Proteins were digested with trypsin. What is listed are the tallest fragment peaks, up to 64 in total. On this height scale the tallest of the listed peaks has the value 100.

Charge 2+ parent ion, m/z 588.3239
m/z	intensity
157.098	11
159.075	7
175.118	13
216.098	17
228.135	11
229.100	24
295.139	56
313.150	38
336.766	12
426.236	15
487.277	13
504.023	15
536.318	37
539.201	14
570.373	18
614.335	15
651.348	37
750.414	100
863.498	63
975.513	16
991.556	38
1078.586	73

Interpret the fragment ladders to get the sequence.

Taking the precursor at m/z 588.3239 with its charge of 2+, we get a neutral mass of 1174.633 Da.

Series: y; read from: C-terminus; start: water plus a proton (19.018):
y1 175.118: +156.100 = R
y(n) 536.318: +361.200 = a gap, left open
y(n) 651.348: +115.030 = D
y(n) 750.414: +99.066 = V
y(n) 863.498: +113.084 = L/I
y(n) 991.556: +128.058 = Q
y(n) 1078.586: +87.030 = S
Step from the last y ion to MH+: 97.05 = P

b series from the N-terminal end, starting value H+ (1.007):
b(n) 313.150: +312.143 = a gap, left open
b(n) 426.236: +113.086 = L/I

From these steps alone: PSQLVD(361.200 Da)R. I and L are not distinguished.

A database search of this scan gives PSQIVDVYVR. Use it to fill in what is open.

VYV weighs 361.200, for the gap of 361.200.
Whole peptide: calculated 1174.635 Da, measured 1174.633.

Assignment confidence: near certain, 99%
Fragment annotation: 157.098 [a2] | 175.118 [y1] | 216.098 [SQ internal] | 295.139 [b3-H2O] | 313.150 [b3] | 426.236 [b4] | 487.277 [y8-H2O++] | 536.318 [y4] | 651.348 [y5] | 750.414 [y6] | 863.498 [y7] | 991.556 [y8] | 1078.586 [y9]